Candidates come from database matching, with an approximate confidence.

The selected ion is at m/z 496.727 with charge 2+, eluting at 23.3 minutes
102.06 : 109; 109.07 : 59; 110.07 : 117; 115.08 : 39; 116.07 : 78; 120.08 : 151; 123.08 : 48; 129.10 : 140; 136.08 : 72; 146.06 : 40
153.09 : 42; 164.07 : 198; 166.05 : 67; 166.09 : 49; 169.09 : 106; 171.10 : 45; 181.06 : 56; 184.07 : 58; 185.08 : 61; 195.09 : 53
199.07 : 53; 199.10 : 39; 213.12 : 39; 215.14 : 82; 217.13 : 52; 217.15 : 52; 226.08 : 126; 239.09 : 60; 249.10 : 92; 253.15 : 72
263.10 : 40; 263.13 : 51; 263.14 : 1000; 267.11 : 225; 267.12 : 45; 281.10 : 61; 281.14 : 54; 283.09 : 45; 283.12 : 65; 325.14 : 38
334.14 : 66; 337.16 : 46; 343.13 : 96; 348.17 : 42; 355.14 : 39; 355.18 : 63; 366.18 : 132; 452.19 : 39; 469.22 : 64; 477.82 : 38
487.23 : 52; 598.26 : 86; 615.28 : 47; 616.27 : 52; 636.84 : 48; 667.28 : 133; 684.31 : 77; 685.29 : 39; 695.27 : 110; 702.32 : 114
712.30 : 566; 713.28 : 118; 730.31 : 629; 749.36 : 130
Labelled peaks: 166.09 y1; 263.14 y2; 749.36 y6; 487.23 b4; 616.27 b5; 730.31 b6; 366.18 y6-H2O++; 226.08 b2-H2O; 469.22 b4-H2O; 598.26 b5-H2O; 712.30 b6-H2O; 713.28 b6-NH3; 102.06 a1; 702.32 a6; 120.08 immonium F
Leading candidate: ENSRENPF
Estimated confidence: almost certain
Alternatives: none
PTMs: none | Elemental formula: C41H61N13O16 | Intensity explained: 50% | Bond coverage: 5 of 7 | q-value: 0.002 | Protein: Secretogranin-2 (Scg2, Q03517) | Observed mass: 991.439 Da | Order not fixed by the main ion series: E1-N2, S3-R4

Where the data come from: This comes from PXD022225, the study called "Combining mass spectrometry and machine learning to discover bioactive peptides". Origin (species): Mus musculus. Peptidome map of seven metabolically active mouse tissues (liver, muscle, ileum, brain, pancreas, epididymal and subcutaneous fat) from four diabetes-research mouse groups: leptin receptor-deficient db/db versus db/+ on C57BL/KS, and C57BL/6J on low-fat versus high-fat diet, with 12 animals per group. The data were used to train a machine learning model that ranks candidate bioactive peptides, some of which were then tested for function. Sample conditions: material: brain; strain: C57BL/KS; genotype: Lepr db/+; health: lean control; time: age 15 weeks. Sample preparation did not include digestion with a protease. Fragmentation by HCD.